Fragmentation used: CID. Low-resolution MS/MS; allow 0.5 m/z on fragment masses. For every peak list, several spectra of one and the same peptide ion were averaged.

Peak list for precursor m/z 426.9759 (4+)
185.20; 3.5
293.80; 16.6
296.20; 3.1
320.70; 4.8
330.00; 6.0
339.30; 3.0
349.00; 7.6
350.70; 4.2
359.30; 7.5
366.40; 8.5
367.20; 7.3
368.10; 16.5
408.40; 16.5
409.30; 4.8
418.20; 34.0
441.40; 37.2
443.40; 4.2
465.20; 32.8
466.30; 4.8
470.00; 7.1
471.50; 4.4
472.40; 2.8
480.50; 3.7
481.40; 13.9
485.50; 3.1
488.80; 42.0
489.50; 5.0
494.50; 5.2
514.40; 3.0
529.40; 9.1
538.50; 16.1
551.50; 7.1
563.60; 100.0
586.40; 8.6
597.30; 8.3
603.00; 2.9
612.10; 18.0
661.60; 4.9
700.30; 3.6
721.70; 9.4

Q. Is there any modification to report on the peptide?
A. No, none.

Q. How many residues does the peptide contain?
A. Number of residues: 16.

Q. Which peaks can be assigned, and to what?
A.
489.50  y4
586.40  y5 +P
293.80  y5++
700.30  y7 +GG
470.00  y9++ +TH
538.50  y10++ +H
612.10  y11++ +F
408.40  y11+++
661.60  y12++ +V
441.40  y12+++
465.20  y13+++ +A
488.80  y14+++ +A
529.40  y10-H2O++
296.20  b3-NH3
366.40  b4-H2O
721.70  b14-H2O++

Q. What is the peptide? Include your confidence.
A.
1) QLAAVFHTHGGPENVK | 99%

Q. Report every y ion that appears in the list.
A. y4, y5, y7, y9, y10, y11, y12, y13 and y14.